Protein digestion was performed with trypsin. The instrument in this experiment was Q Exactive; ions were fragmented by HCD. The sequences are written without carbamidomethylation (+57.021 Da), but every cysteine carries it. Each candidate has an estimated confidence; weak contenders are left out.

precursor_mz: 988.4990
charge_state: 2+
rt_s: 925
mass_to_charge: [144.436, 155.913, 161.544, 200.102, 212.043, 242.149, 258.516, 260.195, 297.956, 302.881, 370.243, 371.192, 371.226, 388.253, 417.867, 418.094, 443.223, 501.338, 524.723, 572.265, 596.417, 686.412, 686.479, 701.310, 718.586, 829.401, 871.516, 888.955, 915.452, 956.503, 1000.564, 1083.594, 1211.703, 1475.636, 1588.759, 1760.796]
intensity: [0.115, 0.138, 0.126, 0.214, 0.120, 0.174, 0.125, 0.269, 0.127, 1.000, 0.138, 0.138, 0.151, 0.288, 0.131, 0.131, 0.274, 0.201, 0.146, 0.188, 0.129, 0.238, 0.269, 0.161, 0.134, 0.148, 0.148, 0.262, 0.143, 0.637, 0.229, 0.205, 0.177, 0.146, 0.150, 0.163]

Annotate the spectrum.
956.50 is parent-CH4SO 2+; 388.25 is y3; 443.22 is b4; 260.20 is y2; 888.96 is y14 2+; 1000.56 is y8; 200.10 is b2; 1083.59 is y9-CH4SO; 501.34 is y4; 572.27 is b5; 701.31 is b6; 371.23 is y3-NH3; 1588.76 is b13; 871.52 is y7; 829.40 is b7; 915.45 is b15 2+; 370.24 is y3-H2O; 371.19 is EIQ internal

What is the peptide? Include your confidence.
AQKDEEKM[+15.9949]EIQEIQLK
Confidence: very high, 99%

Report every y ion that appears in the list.
y2, y3, y4, y7, y8 and y14.

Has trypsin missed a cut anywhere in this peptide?
The chain stayed uncut after K3 and K7, which makes 2.

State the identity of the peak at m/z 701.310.
Ion: b6. m/z: 701.310. Corresponds to the first 6 residues (AQKDEE), charge 1+.